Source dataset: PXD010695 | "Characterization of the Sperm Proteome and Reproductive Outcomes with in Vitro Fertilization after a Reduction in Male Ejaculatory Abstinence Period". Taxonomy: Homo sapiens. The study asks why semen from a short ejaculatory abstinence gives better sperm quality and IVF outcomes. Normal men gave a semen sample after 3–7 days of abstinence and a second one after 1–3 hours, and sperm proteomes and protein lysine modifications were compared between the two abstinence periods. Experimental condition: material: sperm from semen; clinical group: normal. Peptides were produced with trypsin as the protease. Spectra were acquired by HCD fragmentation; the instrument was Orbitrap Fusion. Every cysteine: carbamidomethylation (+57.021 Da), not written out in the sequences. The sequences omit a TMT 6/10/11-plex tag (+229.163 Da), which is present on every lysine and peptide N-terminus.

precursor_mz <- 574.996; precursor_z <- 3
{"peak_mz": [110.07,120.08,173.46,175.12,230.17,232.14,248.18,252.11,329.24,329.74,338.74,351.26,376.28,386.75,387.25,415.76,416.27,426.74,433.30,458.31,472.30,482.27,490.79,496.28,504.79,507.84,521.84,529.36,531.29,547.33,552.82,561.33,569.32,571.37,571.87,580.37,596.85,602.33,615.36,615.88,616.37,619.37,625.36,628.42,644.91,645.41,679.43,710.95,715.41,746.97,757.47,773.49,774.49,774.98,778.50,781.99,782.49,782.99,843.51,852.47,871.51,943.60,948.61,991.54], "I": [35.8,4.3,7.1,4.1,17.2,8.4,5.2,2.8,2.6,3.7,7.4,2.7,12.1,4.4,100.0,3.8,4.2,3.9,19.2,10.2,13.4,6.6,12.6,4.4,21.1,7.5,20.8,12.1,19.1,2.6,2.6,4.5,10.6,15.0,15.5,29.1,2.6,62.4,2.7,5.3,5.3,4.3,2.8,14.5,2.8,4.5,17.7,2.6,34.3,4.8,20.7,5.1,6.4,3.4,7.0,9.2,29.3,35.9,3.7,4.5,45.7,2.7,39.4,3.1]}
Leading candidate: VSLVENHLAGLEGR, firm
Mods: only the fixed ones; Theoretical neutral mass: 1721.9627 Da; Explained intensity: 41%; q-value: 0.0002; Order not fixed by the main ion series: L11-E12
Fragment assignments: H immonium at 110.07; y1 at 175.12; cleaved tag at 230.17; y2 at 232.14; b1 at 329.24; b2 at 416.27; y8++ at 426.74; b7-NH3++ at 496.28; b7++ at 504.79; b3 at 529.36; y5 at 531.29; b8-NH3++ at 552.82; b8++ at 561.33; precursor-NH3+++ at 569.32; b9++ at 596.85; y6 at 602.33; b10++ at 625.36; b4 at 628.42; y7 at 715.41; b5 at 757.47; a6 at 843.51; y8 at 852.47; b6 at 871.51; b7-NH3 at 991.54
Another precursor seems to contribute: AKDGLVVFGK [z=3] - y1 at 376.28; y2 at 433.30; y3 at 580.37; y4 at 679.43; b3 at 773.49; y5 at 778.50; b5 at 943.60; y7 at 948.61